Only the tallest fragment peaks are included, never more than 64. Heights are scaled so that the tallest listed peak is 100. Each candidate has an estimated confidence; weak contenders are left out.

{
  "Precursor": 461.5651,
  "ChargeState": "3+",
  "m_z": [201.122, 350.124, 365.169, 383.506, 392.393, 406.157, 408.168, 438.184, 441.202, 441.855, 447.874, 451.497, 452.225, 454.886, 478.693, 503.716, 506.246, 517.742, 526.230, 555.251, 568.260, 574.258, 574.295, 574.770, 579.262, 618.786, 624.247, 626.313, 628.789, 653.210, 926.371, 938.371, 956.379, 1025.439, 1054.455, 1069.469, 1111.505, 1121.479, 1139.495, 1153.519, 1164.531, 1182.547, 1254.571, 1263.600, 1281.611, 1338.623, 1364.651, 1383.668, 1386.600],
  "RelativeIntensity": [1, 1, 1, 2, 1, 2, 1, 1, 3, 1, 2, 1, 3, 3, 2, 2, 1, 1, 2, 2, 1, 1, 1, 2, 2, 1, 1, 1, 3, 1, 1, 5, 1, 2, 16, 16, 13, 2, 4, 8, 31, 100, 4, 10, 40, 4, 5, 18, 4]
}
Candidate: TVIIEQSWGSPK with a potassium ion in place of a proton (+37.956 Da); the site is not settled
Match probability: 0.80
Neutral mass: 1381.673 Da
Explained peaks:
- y5, 574.30
- y8, 956.38
- y8^2, 478.69
- y9, 1069.47
- y10, 1182.55
- y11, 1281.61
- b2, 201.12
- b10, 1139.50
- y8-H2O, 938.37
- y9-H2O^2, 526.23
- y10-H2O, 1164.53
- y11-H2O, 1263.60
- a10, 1111.51

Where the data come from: The sample comes from Homo sapiens. The sample: strain: Caco-2; material: cells. Enzyme: trypsin. The instrument in this experiment was Q Exactive. Fragments with a clear isotope pattern were recalculated as singly charged ions.